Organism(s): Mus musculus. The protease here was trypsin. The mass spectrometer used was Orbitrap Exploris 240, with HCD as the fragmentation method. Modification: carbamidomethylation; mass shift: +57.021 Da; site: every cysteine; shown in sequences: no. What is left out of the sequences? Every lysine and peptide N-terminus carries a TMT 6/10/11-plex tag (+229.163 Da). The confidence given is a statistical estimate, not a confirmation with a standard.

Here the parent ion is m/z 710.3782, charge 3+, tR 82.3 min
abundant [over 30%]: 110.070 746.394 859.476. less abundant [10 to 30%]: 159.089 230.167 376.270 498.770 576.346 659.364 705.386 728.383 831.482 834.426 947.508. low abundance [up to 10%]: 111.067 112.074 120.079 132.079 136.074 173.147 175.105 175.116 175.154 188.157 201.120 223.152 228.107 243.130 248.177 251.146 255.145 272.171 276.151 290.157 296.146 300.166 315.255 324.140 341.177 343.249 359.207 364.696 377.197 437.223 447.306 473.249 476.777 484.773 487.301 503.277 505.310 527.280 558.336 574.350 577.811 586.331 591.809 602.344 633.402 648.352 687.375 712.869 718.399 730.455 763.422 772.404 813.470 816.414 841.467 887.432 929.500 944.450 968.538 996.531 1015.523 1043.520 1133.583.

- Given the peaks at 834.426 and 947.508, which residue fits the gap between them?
  Taking the difference yields 113.082, in agreement with leucine or isoleucine (L/I), residue mass 113.084.

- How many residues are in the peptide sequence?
  Its length is 14 residues.

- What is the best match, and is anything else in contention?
  LCVGSLHWLEEAEK (confidence 99%)

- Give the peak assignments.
  y1	376.27
y2	505.31
y3	576.35
y4	705.39
y5	834.43
y6	947.51
y7	1133.58
b1	343.25
b2	503.28
b3	602.34
b4	659.36
b5	746.39
b6	859.48
b7	996.53
b7^2+	498.77
b8^2+	591.81
b9^2+	648.35
b10^2+	712.87
y2-H2O	487.30
y3-H2O	558.34
y4-H2O	687.38
y5-H2O	816.41
y6-H2O	929.50
b5-H2O	728.38
b6-H2O	841.47
a1	315.26
a3	574.35
a5	718.40
a6	831.48
a7	968.54
int(SL)	201.12
int(LH-CO)	223.15
int(LE)	243.13
int(LH)	251.15
int(WL-CO)	272.17
int(HW-CO)	296.15
int(WL)	300.17
int(HW)	324.14
int(LHW)	437.22
imm H	110.07
imm W	159.09
tag ion	230.17

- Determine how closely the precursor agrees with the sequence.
  Error -12.4 ppm vs. calculated m/z 710.3870.

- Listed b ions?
  b1, b2, b3, b4, b5, b6, b7, b8, b9 and b10.